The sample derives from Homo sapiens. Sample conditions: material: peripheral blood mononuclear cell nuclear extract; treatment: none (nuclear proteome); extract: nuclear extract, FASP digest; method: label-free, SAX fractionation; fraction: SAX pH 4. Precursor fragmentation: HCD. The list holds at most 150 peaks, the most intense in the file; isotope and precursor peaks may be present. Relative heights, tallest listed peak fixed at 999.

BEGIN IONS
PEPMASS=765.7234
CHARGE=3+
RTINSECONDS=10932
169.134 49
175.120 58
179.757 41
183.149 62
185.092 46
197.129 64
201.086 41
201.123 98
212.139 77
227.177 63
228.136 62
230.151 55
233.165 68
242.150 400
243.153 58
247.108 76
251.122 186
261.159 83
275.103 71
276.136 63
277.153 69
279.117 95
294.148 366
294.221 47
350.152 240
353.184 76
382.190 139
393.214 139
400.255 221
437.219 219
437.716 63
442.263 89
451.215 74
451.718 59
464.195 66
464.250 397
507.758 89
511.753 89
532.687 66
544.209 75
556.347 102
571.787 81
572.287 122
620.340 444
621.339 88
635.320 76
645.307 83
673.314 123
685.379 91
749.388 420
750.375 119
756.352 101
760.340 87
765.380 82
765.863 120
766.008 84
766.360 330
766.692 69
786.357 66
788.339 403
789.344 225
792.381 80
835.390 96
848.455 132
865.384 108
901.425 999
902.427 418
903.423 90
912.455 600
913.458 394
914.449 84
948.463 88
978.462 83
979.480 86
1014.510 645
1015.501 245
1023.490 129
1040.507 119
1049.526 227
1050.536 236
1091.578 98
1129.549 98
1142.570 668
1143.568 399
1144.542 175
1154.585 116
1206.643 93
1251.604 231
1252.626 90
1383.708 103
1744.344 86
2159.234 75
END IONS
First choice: MLHYQDLLQLQYEGVAVM(ox)K
Confidence in the match: 99%
Could also be: none close
PTMs: oxidation on M18
Backbone bonds with an ion: 13 of 18
Taxon: Homo sapiens
Order not shown by the fragments: M1-H3, Y4-Q5, G14-V15, M18-K19
Ion assignments: 227.177 is internal LL; 228.136 is internal GVA; 230.151 is y2-CH4SO; 242.150 is internal LQ; 243.153 is internal LQ isotope; 276.136 is y2-H2O; 294.148 is y2; 382.190 is b3; 393.214 is y3; 400.255 is y4-CH4SO; 451.215 is b7 2+; 451.718 is b7 2+ isotope; 464.250 is y4; 507.758 is b8 2+; 511.753 is y9-H2O 2+; 556.347 is y6-CH4SO; 571.787 is b9 2+; 620.340 is y6; 621.339 is y6 isotope; 673.314 is b5; 749.388 is y7; 760.340 is a6; 788.339 is b6; 789.344 is b6 isotope; 848.455 is y8-CH4SO; 901.425 is b7; 902.427 is b7 isotope; 903.423 is b7 2nd isotope; 912.455 is y8; 913.458 is y8 isotope; 1014.510 is b8; 1023.490 is y9-NH3; 1040.507 is y9; 1142.570 is b9; 1143.568 is b9 isotope; 1383.708 is b11